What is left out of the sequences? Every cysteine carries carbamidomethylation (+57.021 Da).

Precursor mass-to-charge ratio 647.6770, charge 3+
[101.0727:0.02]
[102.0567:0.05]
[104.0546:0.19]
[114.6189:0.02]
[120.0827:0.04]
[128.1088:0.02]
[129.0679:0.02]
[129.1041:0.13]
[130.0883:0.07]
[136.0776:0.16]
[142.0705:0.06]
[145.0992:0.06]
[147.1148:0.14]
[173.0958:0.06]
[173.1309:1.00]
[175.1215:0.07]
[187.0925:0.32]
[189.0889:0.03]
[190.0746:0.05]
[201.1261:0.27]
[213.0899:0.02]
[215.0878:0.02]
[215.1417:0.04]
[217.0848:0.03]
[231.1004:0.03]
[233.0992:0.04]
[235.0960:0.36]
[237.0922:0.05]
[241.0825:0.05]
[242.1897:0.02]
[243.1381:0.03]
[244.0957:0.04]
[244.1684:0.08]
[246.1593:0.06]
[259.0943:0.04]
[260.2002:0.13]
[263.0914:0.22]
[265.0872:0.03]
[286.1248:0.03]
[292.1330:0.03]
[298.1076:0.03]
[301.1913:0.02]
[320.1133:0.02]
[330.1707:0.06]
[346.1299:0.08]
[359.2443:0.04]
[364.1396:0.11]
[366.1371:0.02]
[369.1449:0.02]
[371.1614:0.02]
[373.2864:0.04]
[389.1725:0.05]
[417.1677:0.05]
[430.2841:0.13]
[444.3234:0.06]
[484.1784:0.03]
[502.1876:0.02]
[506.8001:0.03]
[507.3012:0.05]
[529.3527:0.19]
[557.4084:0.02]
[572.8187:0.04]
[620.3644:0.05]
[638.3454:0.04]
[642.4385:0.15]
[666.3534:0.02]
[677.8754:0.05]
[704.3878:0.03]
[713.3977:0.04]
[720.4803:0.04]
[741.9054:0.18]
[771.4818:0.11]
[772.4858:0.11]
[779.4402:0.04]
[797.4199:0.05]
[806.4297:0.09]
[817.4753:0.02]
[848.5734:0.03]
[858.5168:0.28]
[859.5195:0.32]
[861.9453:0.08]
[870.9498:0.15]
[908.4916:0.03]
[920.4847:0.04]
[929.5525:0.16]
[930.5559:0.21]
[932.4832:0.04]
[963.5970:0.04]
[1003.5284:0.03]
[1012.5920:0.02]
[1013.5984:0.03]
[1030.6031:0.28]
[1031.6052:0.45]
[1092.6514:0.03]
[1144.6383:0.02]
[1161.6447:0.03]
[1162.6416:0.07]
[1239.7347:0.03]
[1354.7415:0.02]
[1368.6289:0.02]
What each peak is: 102.0567 (immonium E); 120.0827 (immonium F); 129.1041 (y1-H2O); 130.0883 (y1-NH3); 136.0776 (immonium Y); 147.1148 (y1); 173.1309 (a2); 201.1261 (b2); 242.1897 (y2-H2O); 244.0957 (int GAD); 260.2002 (y2); 330.1707 (b3); 373.2864 (y3); 444.3234 (y4); 557.4084 (y5); 620.3644 (y10++); 677.8754 (y11++); 704.3878 (y12-H2O++); 713.3977 (y12++); 720.4803 (y6); 741.9054 (y13++); 797.4199 (y14-H2O++); 806.4297 (y14++); 848.5734 (y7); 861.9453 (y15-H2O++); 870.9498 (y15++); 963.5970 (y8); 1092.6514 (y9); 1354.7415 (y11)
Interpretation: SLEEGADFEDKYIALLK (0.99)
Mods: none | Elemental formula: C88H137N19O30 | Monoisotopic mass: 1939.9779 Da | Explained intensity: 36% | Cleavages seen: 15 of 16 | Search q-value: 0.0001 | Measured neutral mass: 1940.009 Da | Order taken from the database: S1-L2
Probably co-isolated: MMTASEIVALAR (2+, m/z 646.84): 175.1215 (y1); 246.1593 (y2); 263.0914 (b2); 359.2443 (y3); 364.1396 (b3); 430.2841 (y4); 529.3527 (y5); 642.4385 (y6); 771.4818 (y7); 858.5168 (y8); 929.5525 (y9); 1030.6031 (y10); 1161.6447 (y11)

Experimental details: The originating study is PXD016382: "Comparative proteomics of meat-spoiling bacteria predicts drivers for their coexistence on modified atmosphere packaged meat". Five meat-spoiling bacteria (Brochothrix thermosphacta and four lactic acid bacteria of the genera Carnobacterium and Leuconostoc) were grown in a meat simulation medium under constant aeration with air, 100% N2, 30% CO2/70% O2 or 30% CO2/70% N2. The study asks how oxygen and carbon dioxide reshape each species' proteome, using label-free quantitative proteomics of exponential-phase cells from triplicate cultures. Experimental condition: material: bacterial cells; medium: meat simulation medium; time: exponential growth phase. The protease used was trypsin. The measurements used Q Exactive HF-X as the mass spectrometer and HCD for fragmentation.